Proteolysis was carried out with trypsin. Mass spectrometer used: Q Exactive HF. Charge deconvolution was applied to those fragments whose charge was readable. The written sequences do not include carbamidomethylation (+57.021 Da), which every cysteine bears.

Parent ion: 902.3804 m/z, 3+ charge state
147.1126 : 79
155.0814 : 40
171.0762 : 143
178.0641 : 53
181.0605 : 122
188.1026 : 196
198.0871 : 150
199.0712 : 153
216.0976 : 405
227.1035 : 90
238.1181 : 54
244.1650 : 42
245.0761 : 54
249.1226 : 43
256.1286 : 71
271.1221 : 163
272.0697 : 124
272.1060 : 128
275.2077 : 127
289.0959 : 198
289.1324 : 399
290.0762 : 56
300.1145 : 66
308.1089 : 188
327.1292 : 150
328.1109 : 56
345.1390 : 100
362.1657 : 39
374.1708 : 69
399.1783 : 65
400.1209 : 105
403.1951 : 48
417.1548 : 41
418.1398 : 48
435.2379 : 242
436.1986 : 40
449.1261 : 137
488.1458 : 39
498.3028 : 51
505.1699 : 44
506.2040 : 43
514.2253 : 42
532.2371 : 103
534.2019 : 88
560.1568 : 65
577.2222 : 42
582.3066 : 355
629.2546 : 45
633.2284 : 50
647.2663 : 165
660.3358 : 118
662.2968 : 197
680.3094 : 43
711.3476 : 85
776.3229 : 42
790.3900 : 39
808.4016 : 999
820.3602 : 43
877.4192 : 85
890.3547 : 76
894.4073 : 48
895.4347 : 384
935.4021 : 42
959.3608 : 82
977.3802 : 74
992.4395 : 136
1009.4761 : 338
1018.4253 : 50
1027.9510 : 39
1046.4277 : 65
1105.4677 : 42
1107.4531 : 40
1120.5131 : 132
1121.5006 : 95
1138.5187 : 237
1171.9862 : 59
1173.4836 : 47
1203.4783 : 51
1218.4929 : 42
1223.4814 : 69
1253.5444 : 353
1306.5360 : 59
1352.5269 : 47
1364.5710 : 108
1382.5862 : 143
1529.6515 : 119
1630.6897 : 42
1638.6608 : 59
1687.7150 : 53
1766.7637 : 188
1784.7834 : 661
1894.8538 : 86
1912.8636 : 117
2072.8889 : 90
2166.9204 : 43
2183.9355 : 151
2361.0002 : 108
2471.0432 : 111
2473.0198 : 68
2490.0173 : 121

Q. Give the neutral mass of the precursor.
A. The neutral mass is 2704.119 Da, from (m/z − 1.00728) × 3.

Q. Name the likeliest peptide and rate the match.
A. NTECQCKPGTFEDENSPEFCKK
Est. probability: 99%

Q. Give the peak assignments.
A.
808.4016  y6
1784.7834  y15
216.0976  b2
289.1324  int CK
895.4347  y7
582.3066  y4
1253.5444  y10
1009.4761  y8
435.2379  y3
1138.5187  y9
289.0959  int CQ
662.2968  int PEFCK
188.1026  a2
1766.7637  y15-H2O
647.2663  int PGTFED
199.0712  b2-NH3
2183.9355  y18-NH3
198.0871  b2-H2O
327.1292  b3-H2O
1382.5862  y11
449.1261  int CQC
992.4395  y8-NH3
1120.5131  y9-H2O
275.2077  y2
2490.0173  y20
1529.6515  y12
1912.8636  y16
2361.0002  y19
1364.5710  y11-H2O
532.2371  int PGTFE
345.1390  b3
1121.5006  y9-NH3
2072.8889  y17
227.1035  int PE
534.2019  int PEFC
1894.8538  y16-H2O
877.4192  y7-H2O
711.3476  y5
147.1126  y1
256.1286  int PGT
374.1708  int PEF
2473.0198  y20-NH3
1171.9862  y19-H2O 2+
328.1109  b3-NH3
245.0761  int ED
238.1181  int PGT-H2O
1687.7150  y14
633.2284  b5
418.1398  int ECQ
403.1951  int PGTF
505.1699  b4
249.1226  int TF
1630.6897  y13
577.2222  int CQCK
155.0814  int PG
436.1986  int FCK
488.1458  b4-NH3
790.3900  y6-H2O
1027.9510  y17-H2O 2+